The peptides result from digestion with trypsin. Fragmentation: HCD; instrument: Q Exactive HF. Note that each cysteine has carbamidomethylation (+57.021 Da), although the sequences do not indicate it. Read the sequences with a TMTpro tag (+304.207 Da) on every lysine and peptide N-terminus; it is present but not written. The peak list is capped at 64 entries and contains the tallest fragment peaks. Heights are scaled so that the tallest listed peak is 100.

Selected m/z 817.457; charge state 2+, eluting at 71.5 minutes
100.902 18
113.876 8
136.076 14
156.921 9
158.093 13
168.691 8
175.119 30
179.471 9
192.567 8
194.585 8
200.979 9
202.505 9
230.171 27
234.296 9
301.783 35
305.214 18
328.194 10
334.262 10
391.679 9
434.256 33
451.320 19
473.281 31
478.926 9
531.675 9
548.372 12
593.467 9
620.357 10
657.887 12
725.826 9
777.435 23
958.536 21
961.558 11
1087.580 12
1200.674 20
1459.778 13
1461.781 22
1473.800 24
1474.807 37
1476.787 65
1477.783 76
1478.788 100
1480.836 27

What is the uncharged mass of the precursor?
A neutral mass of 1632.899 Da follows from (m/z − 1.00728) × 2.

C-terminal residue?
R, that is, arginine.

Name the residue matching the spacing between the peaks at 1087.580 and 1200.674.
Gap: 113.094 | Match: leucine or isoleucine (L/I) | Residue mass: 113.084

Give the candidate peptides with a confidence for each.
#1 EIETLAAENLAR: 0.99

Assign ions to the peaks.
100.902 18 ?
113.876 8 ?
136.076 14 ?
156.921 9 ?
158.093 13 y1-NH3
168.691 8 ?
175.119 30 y1
179.471 9 ?
192.567 8 ?
194.585 8 ?
200.979 9 ?
202.505 9 ?
230.171 27 ?
234.296 9 ?
301.783 35 ?
305.214 18 intact tag
328.194 10 ?
334.262 10 ?
391.679 9 ?
434.256 33 b1
451.320 19 ?
473.281 31 y4
478.926 9 ?
531.675 9 ?
548.372 12 ?
593.467 9 ?
620.357 10 ?
657.887 12 ?
725.826 9 ?
777.435 23 b4
958.536 21 y9
961.558 11 b6
1087.580 12 y10
1200.674 20 y11
1459.778 13 b11
1461.781 22 ?
1473.800 24 ?
1474.807 37 ?
1476.787 65 ?
1477.783 76 ?
1478.788 100 ?
1480.836 27 ?

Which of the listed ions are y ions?
y1, y4, y9, y10 and y11.

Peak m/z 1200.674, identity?
m/z 1200.674 is assigned as y11, that is, the last 11 residues (IETLAAENLAR), charge 1+.